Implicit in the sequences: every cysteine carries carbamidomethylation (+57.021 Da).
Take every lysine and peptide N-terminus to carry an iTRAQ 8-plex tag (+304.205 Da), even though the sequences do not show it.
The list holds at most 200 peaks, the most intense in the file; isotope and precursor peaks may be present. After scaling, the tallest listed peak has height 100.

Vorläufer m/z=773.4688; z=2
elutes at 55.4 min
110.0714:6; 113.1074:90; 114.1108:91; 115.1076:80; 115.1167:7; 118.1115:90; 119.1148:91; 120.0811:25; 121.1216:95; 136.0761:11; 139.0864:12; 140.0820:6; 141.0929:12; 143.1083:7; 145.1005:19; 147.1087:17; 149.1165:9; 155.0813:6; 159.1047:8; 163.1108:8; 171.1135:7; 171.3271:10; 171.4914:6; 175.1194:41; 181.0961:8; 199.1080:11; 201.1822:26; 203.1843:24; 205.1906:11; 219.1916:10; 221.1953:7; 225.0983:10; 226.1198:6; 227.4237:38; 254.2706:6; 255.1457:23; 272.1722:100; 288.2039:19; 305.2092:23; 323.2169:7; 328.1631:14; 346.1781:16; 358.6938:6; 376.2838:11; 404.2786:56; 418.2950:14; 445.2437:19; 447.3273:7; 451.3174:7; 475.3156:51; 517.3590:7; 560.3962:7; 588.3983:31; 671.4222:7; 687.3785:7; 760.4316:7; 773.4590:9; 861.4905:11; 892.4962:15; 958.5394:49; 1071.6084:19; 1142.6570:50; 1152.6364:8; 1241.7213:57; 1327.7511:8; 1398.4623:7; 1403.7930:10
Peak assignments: 113.1074 -> reporter; 114.1108 -> reporter; 115.1076 -> reporter; 115.1167 -> reporter; 118.1115 -> reporter; 119.1148 -> reporter; 121.1216 -> reporter; 171.1135 -> int PT-CO; 175.1194 -> y_1; 181.0961 -> int PT-H2O; 199.1080 -> int PT; 255.1457 -> y_2-NH3; 272.1722 -> y_2; 305.2092 -> whole tag; 328.1631 -> int PTF-H2O; 346.1781 -> int PTF; 376.2838 -> a_1; 404.2786 -> b_1; 445.2437 -> int PTFV; 447.3273 -> a_2; 475.3156 -> b_2; 560.3962 -> a_3; 588.3983 -> b_3; 760.4316 -> y_6; 861.4905 -> y_7; 958.5394 -> y_8; 1071.6084 -> y_9; 1142.6570 -> y_10
Peptide call: VALPTFVLEPR
Conf.: secure
Mass error: -0.2 ppm
Cleavages seen: 7 of 10
Observed mass: 1544.923 Da
Residues the ladder does not order: F6-E9

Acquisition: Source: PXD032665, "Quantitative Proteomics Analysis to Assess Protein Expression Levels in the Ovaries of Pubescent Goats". Taxonomy: Capra hircus. Conditions of this sample: strain: Anhui white goat; material: ovary; itraq mix: prepubertal and pubertal ovaries. Digest: trypsin. The mass spectrometer was Q Exactive HF.